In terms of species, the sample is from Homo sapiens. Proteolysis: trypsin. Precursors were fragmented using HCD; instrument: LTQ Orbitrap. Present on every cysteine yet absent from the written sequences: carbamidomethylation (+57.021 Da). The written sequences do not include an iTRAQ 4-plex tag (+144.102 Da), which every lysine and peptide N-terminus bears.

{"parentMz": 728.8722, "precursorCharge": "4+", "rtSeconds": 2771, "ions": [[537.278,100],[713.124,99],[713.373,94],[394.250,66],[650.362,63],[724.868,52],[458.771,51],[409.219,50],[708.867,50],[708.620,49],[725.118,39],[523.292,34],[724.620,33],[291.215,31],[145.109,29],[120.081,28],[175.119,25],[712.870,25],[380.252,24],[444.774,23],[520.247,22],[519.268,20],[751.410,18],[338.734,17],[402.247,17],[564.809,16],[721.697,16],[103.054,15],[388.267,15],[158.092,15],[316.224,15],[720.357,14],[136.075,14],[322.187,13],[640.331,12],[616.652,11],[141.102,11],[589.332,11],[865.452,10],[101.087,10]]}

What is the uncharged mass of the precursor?
By the relation M = (m/z − 1.00728) × 4, M is 2911.460 Da.

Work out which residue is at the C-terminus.
Arginine, i.e. R.

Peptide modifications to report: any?
Yes. Reportable: oxidation on M7.

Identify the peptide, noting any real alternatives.
EKLQEEM[+15.9949]LQREEAENTLQSFR
Match confidence: 0.99

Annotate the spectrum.
y(4): 537.278
b(4)^2: 394.250
y(5): 650.362
precursor-NH3^4 13C: 724.868
b(5)^2: 458.771
y(3): 409.219
b(9)-NH3^2: 708.867
precursor-NH3^4 13C2: 725.118
b(6)^2: 523.292
precursor-NH3^4: 724.620
tag ion: 145.109
F immonium: 120.081
y(1): 175.119
precursor-CH4SO^4: 712.870
y(4)-NH3: 520.247
y(4)-H2O: 519.268
y(6): 751.410
y(1)-NH3: 158.092
y(2): 322.187
b(13)^3: 640.331
b(12)^3: 616.652
y(7): 865.452